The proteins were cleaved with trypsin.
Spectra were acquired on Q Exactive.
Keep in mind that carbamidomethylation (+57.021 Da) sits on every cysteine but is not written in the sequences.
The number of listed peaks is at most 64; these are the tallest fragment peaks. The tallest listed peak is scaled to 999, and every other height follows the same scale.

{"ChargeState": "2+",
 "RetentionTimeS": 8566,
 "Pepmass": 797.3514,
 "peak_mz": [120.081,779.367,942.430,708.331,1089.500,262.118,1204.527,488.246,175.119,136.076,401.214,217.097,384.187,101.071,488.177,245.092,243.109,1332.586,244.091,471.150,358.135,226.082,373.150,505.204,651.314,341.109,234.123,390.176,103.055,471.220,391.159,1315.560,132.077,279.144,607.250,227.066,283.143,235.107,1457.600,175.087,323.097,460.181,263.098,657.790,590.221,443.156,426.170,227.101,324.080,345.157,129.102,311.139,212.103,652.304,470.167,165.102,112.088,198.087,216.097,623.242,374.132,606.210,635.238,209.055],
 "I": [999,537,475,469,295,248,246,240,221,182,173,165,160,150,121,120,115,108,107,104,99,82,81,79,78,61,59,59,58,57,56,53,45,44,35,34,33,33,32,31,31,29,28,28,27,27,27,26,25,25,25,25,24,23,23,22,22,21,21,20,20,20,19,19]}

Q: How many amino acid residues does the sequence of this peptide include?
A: Residue count: 13.

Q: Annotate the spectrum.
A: 175.12 y1, 401.21 y3, 488.25 y4, 651.31 y5, 708.33 y6, 779.37 y7, 942.43 y8, 1089.50 y9, 1204.53 y10, 1332.59 y11, 262.12 b2, 390.18 b3, 505.20 b4, 384.19 y3-NH3, 471.22 y4-NH3, 1315.56 y11-NH3, 657.79 y11-H2O(2+), 245.09 b2-NH3, 373.15 b3-NH3, 488.18 b4-NH3, 234.12 a2, 216.10 int(QD-CO), 227.10 int(PE), 235.11 int(YA), 243.11 int(NQ), 244.09 int(QD), 283.14 int(FY-CO), 311.14 int(FY), 358.14 int(NQD), 391.16 int(QDF), 101.07 Q immonium, 112.09 R-NH3 immonium, 120.08 F immonium, 136.08 Y immonium

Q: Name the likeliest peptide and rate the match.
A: FNQDFYAGYSPER (very strong)

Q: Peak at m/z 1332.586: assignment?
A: The identity of the m/z 1332.586 peak is y11: the last 11 residues (QDFYAGYSPER), charge 1+.

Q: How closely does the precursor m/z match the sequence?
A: m/z calculated: 797.3521. Resulting error: -0.8 ppm.

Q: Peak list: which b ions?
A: b2, b3 and b4.